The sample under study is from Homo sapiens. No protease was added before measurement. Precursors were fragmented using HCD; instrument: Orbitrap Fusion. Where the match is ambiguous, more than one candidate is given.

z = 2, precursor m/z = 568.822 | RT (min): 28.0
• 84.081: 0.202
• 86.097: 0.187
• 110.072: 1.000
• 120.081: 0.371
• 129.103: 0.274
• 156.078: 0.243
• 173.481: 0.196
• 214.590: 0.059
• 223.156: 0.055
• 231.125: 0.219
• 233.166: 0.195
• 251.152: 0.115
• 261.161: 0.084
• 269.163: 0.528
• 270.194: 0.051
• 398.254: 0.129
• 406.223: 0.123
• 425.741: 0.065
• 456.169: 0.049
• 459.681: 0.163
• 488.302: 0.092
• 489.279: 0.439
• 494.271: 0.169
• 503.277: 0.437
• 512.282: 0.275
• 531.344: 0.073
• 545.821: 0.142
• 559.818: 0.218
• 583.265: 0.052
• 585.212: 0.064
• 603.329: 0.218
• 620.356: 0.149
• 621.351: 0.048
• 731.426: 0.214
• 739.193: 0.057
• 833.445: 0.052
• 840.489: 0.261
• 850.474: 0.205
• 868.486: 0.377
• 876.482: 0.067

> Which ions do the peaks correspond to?
84.08 → imm(K-17)
86.10 → imm(L/I)
110.07 → imm(H)
120.08 → imm(F)
233.17 → a(2)
251.15 → y(2)-18
261.16 → b(2)
269.16 → y(2)
406.22 → y(3)
425.74 → b(7)-18^2
488.30 → b(4)
494.27 → b(8)-18^2
503.28 → b(8)^2
559.82 → parent-18^2
603.33 → b(5)
731.43 → b(6)
840.49 → a(7)
850.47 → b(7)-18
868.49 → b(7)
876.48 → y(7)

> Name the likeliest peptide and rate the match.
FLARDKHHL - secure

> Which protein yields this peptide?
N-acetylaspartylglutamate synthase A (RIMKLA, Q8IXN7), residues 165 to 173; it is shared, with other genes numbering 1.